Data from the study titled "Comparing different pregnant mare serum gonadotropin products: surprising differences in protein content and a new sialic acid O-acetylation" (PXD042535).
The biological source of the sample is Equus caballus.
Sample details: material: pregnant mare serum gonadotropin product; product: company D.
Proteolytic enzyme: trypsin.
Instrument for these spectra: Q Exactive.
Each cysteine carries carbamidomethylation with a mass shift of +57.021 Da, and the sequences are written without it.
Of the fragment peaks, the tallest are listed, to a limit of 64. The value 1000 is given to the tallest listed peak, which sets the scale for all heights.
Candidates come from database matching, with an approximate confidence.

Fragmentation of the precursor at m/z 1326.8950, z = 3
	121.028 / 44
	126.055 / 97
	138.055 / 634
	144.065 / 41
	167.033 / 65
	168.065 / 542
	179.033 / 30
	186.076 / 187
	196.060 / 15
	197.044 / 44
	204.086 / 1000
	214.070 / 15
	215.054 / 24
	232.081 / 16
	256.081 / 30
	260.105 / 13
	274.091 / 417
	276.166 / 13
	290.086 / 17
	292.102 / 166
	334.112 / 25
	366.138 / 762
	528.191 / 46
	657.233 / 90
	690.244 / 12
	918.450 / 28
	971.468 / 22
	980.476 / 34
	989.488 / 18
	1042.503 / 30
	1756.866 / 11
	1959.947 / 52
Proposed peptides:
1. VCLDCPLLAPLNDTR, glycosylated (about 2222 Da of glycan, composition uncertain), probability 90%
Measured neutral mass: 3977.663 Da
Interpreted peaks:
y2+: 276.166
b2+: 260.105
b8+: 971.468
b9+: 1042.503
oxonium HexNAc fragment: 138.055
oxonium HexNAc fragment: 144.065
oxonium HexNAc-2H2O: 168.065
oxonium HexNAc-H2O: 186.076
oxonium HexNAc: 204.086
oxonium NeuAc-H2O: 274.091
oxonium NeuAc: 292.102
oxonium HexHexNAc: 366.138
oxonium Hex2HexNAc: 528.191
oxonium HexHexNAcNeuAc: 657.233
Y1++: 980.476
Y0+: 1756.866
Y1+: 1959.947